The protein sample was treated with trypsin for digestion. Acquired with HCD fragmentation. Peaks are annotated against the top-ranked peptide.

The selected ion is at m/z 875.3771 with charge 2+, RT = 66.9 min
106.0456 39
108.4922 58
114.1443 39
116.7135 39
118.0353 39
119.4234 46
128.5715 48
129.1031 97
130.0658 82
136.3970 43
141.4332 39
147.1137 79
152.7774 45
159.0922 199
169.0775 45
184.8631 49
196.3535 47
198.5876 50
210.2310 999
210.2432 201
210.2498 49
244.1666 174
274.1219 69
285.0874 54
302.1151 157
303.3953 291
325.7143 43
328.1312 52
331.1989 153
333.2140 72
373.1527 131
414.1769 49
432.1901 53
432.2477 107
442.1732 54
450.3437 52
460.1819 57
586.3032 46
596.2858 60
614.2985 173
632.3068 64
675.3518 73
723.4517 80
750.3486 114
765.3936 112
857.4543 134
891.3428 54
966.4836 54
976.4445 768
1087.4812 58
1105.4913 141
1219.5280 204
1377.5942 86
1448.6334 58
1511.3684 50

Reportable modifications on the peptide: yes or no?
Yes, this peptide carries carbamidomethylation on C10.

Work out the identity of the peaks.
129.10 y(1)-H2O; 147.11 y(1); 159.09 immonium W; 274.12 a(2); 302.12 b(2); 333.21 y(3); 373.15 b(3); 432.19 a(4); 442.17 b(4)-H2O; 460.18 b(4); 750.35 y(6); 976.44 y(8); 1087.48 y(9)-H2O; 1105.49 y(9); 1219.53 y(10); 1377.59 y(12); 1448.63 y(13)

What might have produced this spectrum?
  WDASANEPEC(cam)QESVK | 0.99

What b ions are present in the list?
b2, b3 and b4.

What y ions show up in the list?
y1, y3, y6, y8, y9, y10, y12 and y13.